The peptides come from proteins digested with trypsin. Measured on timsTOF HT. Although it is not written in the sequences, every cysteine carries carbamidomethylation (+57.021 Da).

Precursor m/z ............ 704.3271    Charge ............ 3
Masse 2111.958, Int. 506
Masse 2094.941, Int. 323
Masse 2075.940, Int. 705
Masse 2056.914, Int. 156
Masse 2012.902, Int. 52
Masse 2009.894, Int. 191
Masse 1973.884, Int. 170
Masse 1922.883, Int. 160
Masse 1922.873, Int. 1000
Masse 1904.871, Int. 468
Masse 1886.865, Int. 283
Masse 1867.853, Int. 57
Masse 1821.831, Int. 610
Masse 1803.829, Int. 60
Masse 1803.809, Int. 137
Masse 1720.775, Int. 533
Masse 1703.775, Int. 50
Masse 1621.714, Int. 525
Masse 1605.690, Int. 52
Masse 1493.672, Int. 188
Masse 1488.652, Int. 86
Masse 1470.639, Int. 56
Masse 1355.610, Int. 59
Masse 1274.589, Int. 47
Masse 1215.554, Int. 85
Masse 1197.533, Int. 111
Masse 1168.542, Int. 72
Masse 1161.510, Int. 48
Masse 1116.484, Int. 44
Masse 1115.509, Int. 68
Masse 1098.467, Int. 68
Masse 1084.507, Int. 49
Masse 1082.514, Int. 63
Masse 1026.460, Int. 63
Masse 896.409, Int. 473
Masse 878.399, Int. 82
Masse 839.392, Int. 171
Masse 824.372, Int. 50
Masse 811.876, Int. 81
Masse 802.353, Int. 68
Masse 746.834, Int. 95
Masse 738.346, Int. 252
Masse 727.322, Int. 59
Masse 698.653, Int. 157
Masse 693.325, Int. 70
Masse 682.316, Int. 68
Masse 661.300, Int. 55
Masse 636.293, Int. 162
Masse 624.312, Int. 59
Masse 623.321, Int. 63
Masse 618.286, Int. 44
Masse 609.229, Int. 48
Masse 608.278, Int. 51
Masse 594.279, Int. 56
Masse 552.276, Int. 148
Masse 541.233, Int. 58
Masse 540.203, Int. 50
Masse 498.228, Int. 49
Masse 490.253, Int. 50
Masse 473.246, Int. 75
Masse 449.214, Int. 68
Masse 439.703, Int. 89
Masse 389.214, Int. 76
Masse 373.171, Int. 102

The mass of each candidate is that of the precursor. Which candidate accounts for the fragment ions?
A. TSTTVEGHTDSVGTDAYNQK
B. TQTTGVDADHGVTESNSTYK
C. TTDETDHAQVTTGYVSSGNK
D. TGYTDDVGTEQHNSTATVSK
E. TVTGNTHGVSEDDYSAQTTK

Candidate A, TSTTVEGHTDSVGTDAYNQK.

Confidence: secure
What each peak is: 373.171 b4-H2O, 389.214 y3, 439.703 y8-H2O²⁺, 490.253 b5, 552.276 y4, 608.278 b12²⁺, 623.321 y5, 698.653 precursor-NH3³⁺, 738.346 y6, 746.834 y14²⁺, 802.353 y15-H2O²⁺, 839.392 y7, 878.399 y8-H2O, 896.409 y8, 1082.514 y10, 1098.467 b11-H2O, 1116.484 b11, 1197.533 y11, 1215.554 b12, 1355.610 b14-H2O, 1470.639 b15-H2O, 1488.652 b15, 1621.714 y15, 1703.775 y16-NH3, 1720.775 y16, 1803.809 y17-H2O, 1821.831 y17, 1904.871 y18-H2O, 1922.873 y18, 2009.894 y19